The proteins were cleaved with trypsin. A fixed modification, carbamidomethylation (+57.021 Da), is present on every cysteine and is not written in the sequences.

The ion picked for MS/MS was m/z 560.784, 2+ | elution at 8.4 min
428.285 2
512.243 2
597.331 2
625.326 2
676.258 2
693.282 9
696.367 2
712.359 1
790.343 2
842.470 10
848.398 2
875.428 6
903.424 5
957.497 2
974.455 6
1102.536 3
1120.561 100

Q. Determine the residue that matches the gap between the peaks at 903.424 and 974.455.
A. The spacing of 71.031 matches alanine (A), whose residue mass is 71.037.

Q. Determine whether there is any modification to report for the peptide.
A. No, none.

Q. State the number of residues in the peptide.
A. Number of residues: 9.

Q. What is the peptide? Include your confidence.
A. {"YDEREPLAK": "99%"}

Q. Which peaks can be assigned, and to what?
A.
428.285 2 y4
512.243 2 int. EREP
597.331 2 ?
625.326 2 ?
676.258 2 b5-NH3
693.282 9 b5
696.367 2 ?
712.359 1 ?
790.343 2 ?
842.470 10 y7
848.398 2 ?
875.428 6 a7
903.424 5 b7
957.497 2 y8
974.455 6 b8
1102.536 3 ?
1120.561 100 precursor

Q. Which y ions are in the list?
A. y4, y7 and y8.

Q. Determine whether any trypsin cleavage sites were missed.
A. The count is 1, after R4.

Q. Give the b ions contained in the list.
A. b5, b7 and b8.

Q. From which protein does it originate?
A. Intermembrane lipid transfer protein VPS13 (VPS13, Q07878), residues 2082 to 2090.